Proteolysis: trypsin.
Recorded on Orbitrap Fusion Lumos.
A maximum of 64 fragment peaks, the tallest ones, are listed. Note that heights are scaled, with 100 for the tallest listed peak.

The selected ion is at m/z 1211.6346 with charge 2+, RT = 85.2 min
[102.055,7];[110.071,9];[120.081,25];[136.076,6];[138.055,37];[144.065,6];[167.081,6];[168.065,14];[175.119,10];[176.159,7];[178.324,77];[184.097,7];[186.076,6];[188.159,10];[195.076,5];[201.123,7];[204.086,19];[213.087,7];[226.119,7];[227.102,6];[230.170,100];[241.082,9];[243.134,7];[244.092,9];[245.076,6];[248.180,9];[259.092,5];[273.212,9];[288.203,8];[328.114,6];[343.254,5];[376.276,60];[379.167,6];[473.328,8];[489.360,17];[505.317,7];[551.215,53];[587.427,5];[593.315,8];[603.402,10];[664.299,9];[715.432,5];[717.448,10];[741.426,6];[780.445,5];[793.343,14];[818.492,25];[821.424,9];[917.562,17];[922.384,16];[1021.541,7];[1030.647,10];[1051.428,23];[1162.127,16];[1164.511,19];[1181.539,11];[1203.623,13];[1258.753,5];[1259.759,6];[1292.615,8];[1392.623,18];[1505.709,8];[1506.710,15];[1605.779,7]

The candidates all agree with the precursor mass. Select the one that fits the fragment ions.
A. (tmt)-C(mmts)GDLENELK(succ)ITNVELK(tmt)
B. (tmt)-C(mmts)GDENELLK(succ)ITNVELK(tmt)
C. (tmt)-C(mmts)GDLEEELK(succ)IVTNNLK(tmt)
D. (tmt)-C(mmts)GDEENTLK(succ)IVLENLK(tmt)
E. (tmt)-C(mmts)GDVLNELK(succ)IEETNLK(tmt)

(C)
Count the b and y ions that match: 6 for A, 4 for B, 17 for C, 5 for D and 5 for E.

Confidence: fairly confident
Labelled peaks: 230.170 whole tag | 376.276 y1 | 551.215 b3 | 818.492 y5 | 1051.428 b7 | 1164.511 b8 | 1392.623 b9 | 489.360 y2 | 917.562 y6 | 922.384 b6 | 793.343 b5 | 603.402 y3 | 1030.647 y7 | 717.448 y4 | 664.299 b4 | 1505.709 b10 | 102.055 imm(E) | 379.167 b1 | 1259.759 y8 M+1 | 1258.753 y8